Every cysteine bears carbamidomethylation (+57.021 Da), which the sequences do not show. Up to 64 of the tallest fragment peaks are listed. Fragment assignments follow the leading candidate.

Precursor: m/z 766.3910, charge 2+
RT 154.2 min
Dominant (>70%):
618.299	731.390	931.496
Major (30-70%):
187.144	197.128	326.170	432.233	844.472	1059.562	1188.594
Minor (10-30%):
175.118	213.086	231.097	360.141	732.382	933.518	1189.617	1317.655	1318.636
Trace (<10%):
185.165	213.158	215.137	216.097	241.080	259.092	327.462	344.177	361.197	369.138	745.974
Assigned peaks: 618.299 (y5); 731.390 (y6 +I); 844.472 (y7 +L); 1059.562 (y9 +SQ); 1188.594 (y10 +E); 1317.655 (y11 +E); 215.137 (b2 +IT); 344.177 (b3 +E); 197.128 (b2-H2O); 326.170 (b3-H2O); 187.144 (a2); 213.086 (internal-TE-H2O); 216.097 (internal-SQ); 231.097 (internal-TE); 241.080 (internal-EE-H2O); 259.092 (internal-EE); 360.141 (internal-TEE)
Assignment: ITEESQLIYNGHK
Confidence: 0.99
Formula: C67H106N18O23; Monoisotopic mass: 1530.7678 Da; Precursor error: -0.2 ppm; Share of listed intensity explained: 66%; Bonds covered: 6 of 12; Measured neutral mass: 1530.767 Da

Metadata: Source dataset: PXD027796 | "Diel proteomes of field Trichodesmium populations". Conditions of this sample: organism: Trichodesmium; material: colonies of mixed morphology; setting: open ocean surface, subtropical Atlantic; extract: SDS protein extract, tryptic digest. Proteins were digested with trypsin. Instrument for these spectra: Q Exactive HF.